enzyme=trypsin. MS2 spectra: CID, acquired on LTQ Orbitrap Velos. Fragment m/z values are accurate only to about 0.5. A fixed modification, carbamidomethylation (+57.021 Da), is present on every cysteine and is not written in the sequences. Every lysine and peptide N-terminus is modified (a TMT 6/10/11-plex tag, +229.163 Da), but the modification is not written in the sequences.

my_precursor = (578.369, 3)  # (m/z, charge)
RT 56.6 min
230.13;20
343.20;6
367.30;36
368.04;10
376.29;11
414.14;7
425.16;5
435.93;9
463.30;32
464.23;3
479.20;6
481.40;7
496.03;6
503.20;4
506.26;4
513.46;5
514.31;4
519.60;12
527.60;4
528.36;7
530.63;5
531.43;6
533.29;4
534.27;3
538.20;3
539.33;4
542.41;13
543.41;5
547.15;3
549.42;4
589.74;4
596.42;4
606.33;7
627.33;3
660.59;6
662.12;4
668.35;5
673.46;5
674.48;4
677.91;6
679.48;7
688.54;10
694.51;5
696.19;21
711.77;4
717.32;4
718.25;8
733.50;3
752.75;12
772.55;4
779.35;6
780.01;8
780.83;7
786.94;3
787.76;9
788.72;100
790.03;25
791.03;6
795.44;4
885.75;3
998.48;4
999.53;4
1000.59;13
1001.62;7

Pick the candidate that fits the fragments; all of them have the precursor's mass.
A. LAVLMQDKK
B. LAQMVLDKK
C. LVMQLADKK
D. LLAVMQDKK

B
Per candidate, the matched b and y ions number 12 for A, 17 for B, 9 for C and 10 for D.

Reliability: 99%
Annotated peaks: 376.29 (y1) | 733.50 (y2) | 367.30 (y2^2) | 481.40 (y4^2) | 596.42 (y6^2) | 660.59 (y7^2) | 696.19 (y8^2) | 343.20 (b1) | 542.41 (b3) | 673.46 (b4) | 772.55 (b5) | 1000.59 (b7) | 679.48 (b8^2) | 543.41 (b3 iso1) | 1001.62 (b7 iso1)